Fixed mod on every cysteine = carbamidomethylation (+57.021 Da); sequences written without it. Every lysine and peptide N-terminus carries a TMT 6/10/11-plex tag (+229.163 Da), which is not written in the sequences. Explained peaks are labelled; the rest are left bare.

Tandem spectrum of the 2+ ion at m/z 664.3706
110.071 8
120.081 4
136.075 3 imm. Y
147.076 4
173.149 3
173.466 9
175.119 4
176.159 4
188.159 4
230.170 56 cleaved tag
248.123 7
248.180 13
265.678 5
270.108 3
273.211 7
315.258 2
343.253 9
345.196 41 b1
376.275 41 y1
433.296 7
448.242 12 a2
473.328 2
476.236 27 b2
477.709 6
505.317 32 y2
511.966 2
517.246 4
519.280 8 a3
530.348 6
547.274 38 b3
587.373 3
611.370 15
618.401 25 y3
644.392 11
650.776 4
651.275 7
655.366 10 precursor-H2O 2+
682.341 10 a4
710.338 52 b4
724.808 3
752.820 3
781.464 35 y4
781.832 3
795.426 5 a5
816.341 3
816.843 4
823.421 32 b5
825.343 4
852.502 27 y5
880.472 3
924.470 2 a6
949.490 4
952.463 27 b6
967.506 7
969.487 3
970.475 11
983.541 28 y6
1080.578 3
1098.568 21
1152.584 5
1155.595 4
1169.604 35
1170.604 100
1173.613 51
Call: DMAYIEK (99%)
Elemental formula: C54[13C]8H100N10[15N]2O17S; Mass error: +0.5 ppm; Explained intensity: 55%; Organism: Chaetomium thermophilum; Precursor neutral mass: 1326.727 Da

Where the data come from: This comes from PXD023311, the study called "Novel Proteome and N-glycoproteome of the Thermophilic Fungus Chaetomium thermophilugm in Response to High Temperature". Biological source: Thermochaetoides thermophila. Experimental condition: strain: CGMCC 3.17990; material: mycelium; medium: CCM medium; time: 3 days growth; temperature: 30, 50 and 55 °C mixed in one TMT set; fraction: 13. Cleaved with trypsin. The peptide ions were fragmented by HCD; the mass spectrometer was Q Exactive Plus.